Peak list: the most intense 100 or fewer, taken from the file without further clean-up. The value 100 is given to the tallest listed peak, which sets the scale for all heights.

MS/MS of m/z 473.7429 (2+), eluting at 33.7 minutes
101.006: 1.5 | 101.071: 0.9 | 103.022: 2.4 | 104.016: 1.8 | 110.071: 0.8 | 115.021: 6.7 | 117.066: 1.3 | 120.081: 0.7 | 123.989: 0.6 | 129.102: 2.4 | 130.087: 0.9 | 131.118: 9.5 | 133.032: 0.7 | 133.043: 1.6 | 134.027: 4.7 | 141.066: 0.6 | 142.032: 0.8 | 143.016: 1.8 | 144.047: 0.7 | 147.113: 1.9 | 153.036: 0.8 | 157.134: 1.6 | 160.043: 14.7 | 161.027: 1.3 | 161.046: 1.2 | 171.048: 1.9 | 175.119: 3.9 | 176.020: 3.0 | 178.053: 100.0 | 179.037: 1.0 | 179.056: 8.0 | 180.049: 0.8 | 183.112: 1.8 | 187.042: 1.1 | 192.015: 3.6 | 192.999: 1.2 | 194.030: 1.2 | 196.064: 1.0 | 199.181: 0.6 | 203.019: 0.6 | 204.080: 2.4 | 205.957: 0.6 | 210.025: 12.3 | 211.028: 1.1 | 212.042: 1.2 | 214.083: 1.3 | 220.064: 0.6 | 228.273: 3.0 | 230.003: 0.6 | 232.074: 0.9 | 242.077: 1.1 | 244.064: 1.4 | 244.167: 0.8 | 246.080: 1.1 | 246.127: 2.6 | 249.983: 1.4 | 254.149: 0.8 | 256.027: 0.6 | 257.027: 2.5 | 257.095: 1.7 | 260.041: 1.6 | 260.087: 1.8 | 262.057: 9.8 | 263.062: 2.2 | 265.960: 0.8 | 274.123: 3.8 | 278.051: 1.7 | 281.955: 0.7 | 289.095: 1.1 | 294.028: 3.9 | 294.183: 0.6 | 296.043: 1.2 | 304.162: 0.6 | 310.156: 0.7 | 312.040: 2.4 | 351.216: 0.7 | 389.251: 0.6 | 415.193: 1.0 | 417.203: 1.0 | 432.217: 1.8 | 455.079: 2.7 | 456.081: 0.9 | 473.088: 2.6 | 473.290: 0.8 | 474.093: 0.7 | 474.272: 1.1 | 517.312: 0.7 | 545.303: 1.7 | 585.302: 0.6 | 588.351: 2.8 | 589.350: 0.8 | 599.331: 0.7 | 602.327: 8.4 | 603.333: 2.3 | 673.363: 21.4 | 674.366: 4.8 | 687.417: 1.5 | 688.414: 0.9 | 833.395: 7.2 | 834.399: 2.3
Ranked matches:
* LC(cam)AGLQER, probability 0.99
PTMs: carbamidomethylation on C2
Molecular formula: C38H67N13O13S
Intensity explained: 20%
Order not fixed by the main ion series: none
Fragment annotation:
| m/z | ion |
|---|---|
| 101.071 | imm(Q) |
| 133.043 | imm(C(cam)) |
| 175.119 | y(1) |
| 246.127 | a(2) |
| 274.123 | b(2) |
| 304.162 | y(2) |
| 415.193 | y(3)-NH3 |
| 417.203 | y(7)(2+) |
| 432.217 | y(3) |
| 545.303 | y(4) |
| 585.302 | y(5)-NH3 |
| 602.327 | y(5) |
| 603.333 | y(5) 13C |
| 673.363 | y(6) |
| 674.366 | y(6) 13C |
| 833.395 | y(7) |
| 834.399 | y(7) 13C |

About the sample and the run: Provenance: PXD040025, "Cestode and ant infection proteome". Species sampled: Temnothorax nylanderi. Digested with trypsin. Tandem mass spectra were obtained on Q Exactive HF by means of HCD fragmentation.